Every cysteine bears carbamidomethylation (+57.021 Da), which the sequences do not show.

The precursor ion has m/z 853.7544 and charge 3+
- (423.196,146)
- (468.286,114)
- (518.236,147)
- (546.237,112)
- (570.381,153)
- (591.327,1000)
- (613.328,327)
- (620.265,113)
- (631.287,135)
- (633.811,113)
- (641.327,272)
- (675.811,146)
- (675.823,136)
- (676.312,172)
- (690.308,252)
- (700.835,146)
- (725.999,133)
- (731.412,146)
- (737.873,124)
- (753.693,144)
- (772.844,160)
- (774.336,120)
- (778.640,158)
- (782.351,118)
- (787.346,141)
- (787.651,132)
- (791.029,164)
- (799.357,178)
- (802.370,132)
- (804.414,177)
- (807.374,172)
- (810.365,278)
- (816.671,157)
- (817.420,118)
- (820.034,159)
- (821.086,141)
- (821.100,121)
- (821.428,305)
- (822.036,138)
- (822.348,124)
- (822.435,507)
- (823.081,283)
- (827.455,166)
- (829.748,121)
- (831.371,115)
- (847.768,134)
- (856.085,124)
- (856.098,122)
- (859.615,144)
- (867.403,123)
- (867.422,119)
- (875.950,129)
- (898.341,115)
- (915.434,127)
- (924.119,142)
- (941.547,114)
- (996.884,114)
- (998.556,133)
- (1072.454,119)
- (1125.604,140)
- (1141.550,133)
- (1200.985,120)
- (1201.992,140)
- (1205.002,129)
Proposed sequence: AMLSEQNRAS[Phospho]PLPSGLLTPPQSGK (55%); else something unlisted (45%)
Precursor neutral mass: 2558.241 Da
Annotated peaks:
- (423.196,146) ?
- (468.286,114) ?
- (518.236,147) ?
- (546.237,112) ?
- (570.381,153) ?
- (591.327,1000) y12 2+
- (613.328,327) y6
- (620.265,113) ?
- (631.287,135) ?
- (633.811,113) ?
- (641.327,272) ?
- (675.811,146) ?
- (675.823,136) ?
- (676.312,172) ?
- (690.308,252) ?
- (700.835,146) ?
- (725.999,133) ?
- (731.412,146) ?
- (737.873,124) ?
- (753.693,144) ?
- (772.844,160) b14-H2O 2+
- (774.336,120) b7
- (778.640,158) ?
- (782.351,118) ?
- (787.346,141) ?
- (787.651,132) ?
- (791.029,164) ?
- (799.357,178) ?
- (802.370,132) ?
- (804.414,177) ?
- (807.374,172) ?
- (810.365,278) b15 2+
- (816.671,157) ?
- (817.420,118) ?
- (820.034,159) ?
- (821.086,141) ?
- (821.100,121) p-H3PO4 3+
- (821.428,305) p-H3PO4 3+ 13C
- (822.036,138) ?
- (822.348,124) ?
- (822.435,507) ?
- (823.081,283) ?
- (827.455,166) y8
- (829.748,121) ?
- (831.371,115) ?
- (847.768,134) p-H2O 3+
- (856.085,124) ?
- (856.098,122) ?
- (859.615,144) ?
- (867.403,123) ?
- (867.422,119) ?
- (875.950,129) ?
- (898.341,115) ?
- (915.434,127) ?
- (924.119,142) ?
- (941.547,114) ?
- (996.884,114) ?
- (998.556,133) ?
- (1072.454,119) ?
- (1125.604,140) ?
- (1141.550,133) ?
- (1200.985,120) ?
- (1201.992,140) ?
- (1205.002,129) ?

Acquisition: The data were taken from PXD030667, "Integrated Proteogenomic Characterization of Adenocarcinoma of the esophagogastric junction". Organism(s): Homo sapiens. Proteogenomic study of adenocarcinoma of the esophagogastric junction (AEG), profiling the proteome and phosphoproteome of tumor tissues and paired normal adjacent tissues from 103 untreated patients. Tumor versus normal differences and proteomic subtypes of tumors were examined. The protein sample was treated with trypsin for digestion. Mass spectrometer: autoflex.